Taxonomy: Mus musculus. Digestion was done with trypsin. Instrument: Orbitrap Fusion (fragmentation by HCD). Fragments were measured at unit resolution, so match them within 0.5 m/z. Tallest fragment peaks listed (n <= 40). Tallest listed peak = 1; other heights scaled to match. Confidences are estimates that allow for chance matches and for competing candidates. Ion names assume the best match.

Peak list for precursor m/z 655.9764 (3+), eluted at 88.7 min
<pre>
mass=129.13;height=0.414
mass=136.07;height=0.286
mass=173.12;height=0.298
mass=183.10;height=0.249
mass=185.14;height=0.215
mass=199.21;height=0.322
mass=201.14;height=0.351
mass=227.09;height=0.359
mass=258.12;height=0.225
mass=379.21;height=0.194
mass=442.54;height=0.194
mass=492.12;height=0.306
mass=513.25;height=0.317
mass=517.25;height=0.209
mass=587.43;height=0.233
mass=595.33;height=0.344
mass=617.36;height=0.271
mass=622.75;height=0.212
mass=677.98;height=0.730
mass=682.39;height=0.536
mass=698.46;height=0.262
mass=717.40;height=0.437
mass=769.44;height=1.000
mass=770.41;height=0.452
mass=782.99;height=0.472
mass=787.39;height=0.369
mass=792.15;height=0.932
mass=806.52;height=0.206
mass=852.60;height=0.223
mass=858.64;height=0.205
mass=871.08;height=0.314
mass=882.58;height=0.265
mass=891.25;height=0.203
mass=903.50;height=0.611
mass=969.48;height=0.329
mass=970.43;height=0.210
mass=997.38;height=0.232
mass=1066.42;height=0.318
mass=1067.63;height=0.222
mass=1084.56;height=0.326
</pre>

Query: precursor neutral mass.
Taking the proton mass 1.00728 off the m/z and then multiplying by 3 gives 1964.907 Da.

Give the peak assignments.
379.21,y3 +FGR
595.33,y5 +CL
682.39,y6 +S
769.44,y7 +S
882.58,y8 +L
969.48,y9 +S
787.39,b8
997.38,b10 +PL
1084.56,b11 +S
770.41,y7 iso1
970.43,y9 iso1

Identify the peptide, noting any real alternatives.
#1 SGDDGAHFPLSLSSCLFGR | 0.99

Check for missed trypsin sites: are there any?
No, none.

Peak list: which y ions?
y3, y5, y6, y7, y8 and y9.

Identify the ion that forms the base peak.
Peak at m/z 769.44, assigned y7: the last 7 residues (SSCLFGR), charge 1+.